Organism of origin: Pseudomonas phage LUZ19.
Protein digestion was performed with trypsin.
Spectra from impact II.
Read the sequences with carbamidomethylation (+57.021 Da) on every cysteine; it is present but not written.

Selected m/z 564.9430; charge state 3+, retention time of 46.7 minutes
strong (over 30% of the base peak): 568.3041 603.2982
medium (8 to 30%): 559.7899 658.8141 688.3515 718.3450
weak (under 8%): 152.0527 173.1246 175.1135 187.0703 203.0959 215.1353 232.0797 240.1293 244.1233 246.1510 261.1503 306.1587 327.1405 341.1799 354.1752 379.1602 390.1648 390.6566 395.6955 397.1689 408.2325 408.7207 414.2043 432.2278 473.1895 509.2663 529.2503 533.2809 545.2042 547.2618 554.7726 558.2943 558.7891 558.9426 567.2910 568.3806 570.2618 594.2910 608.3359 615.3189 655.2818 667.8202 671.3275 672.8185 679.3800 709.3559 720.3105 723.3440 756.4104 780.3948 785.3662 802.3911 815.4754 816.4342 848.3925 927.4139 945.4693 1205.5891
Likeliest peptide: GSLTEPYEHAVTFNK, probability 99%
Molecular formula: C76H113N19O25 | Monoisotopic mass: 1691.8155 Da | Mass error: -4.9 ppm | Bond coverage: 9 of 14 | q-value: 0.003 | Source protein: Tail tubular protein B (gp34, A9J7C0) | Protein positions: 439-453 | Taxon: Pseudomonas phage | Measured neutral mass: 1691.807 Da | Termini: one end was not made by the enzyme | Order not fixed by the main ion series: G1-L3, T12-K15
Ion assignments: b4-H2O+ (341.18) | internal-EPY (390.16) | y7++ (408.72) | y4+ (509.27) | y9++ (554.77) | parent-H2O+++ (558.94) | y10-H2O++ (594.29) | y10++ (603.30) | y5+ (608.34) | y11-H2O++ (658.81) | y11++ (667.82) | y6+ (679.38) | y12++ (718.35) | y7+ (816.43) | y8+ (945.47) | y10+ (1205.59)